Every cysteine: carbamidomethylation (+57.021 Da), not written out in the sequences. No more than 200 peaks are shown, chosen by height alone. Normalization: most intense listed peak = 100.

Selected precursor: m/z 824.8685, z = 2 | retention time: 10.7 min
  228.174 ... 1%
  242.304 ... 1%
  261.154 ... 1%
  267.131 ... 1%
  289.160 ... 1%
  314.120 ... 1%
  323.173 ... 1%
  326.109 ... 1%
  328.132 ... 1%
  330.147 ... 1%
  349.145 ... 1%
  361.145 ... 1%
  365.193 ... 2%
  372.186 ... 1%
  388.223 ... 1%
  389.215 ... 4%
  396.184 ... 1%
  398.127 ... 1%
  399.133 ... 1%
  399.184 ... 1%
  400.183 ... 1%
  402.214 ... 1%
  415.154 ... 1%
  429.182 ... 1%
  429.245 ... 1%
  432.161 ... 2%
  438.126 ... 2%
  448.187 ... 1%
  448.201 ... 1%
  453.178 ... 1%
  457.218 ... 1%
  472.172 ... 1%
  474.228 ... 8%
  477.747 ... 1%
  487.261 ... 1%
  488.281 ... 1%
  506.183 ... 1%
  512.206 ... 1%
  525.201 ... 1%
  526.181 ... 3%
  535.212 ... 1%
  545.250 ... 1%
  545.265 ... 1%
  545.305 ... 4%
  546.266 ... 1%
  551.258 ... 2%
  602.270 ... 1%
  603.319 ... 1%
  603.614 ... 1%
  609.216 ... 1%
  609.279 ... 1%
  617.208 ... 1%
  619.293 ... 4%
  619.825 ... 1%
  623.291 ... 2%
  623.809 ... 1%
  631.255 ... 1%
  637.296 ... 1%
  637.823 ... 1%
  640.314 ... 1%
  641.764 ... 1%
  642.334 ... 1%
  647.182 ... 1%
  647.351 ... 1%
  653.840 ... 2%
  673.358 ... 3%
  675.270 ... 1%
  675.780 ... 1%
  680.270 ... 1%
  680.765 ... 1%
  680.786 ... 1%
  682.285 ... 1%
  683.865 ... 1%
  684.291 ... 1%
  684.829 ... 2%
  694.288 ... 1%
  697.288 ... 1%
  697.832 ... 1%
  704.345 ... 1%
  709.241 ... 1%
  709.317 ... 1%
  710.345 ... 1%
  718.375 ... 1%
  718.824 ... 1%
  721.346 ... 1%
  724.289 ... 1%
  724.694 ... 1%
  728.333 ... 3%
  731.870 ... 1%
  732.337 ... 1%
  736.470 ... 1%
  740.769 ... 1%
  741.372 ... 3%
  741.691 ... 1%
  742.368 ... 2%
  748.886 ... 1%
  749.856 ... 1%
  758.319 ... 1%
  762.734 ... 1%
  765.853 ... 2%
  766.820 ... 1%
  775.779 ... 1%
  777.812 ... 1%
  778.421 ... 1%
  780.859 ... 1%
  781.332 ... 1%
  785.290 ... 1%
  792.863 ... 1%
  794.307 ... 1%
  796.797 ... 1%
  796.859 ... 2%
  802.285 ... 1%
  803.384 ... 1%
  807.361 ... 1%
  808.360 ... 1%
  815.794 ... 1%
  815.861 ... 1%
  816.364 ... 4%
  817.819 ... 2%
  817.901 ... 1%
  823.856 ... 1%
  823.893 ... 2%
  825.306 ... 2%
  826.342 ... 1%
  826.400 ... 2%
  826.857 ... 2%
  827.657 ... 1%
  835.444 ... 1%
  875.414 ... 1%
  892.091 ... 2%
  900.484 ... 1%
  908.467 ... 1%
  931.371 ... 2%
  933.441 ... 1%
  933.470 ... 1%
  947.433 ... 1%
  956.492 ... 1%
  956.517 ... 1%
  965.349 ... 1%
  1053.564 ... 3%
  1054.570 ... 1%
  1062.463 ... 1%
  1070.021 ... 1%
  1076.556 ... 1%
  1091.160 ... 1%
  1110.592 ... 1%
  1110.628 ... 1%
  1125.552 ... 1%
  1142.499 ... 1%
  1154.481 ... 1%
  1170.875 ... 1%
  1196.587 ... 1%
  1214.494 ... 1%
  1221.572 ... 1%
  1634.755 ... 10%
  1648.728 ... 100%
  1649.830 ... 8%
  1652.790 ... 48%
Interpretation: unassigned
Observed mass: 1647.722 Da

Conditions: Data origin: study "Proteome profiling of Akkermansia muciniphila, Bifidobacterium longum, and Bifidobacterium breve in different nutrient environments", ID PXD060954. The biological source of the sample is Akkermansia muciniphila ATCC BAA-835. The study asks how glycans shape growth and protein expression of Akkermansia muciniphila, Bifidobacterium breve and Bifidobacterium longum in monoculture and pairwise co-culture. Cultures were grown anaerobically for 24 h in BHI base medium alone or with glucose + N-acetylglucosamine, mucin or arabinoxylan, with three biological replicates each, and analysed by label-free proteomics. Experimental condition: strain: ATCC BAA-835; treatment: monoculture; medium: BHI base medium; material: cell pellet; time: 24 h. Enzyme used for proteolysis: trypsin. Analysis was carried out on timsTOF Pro.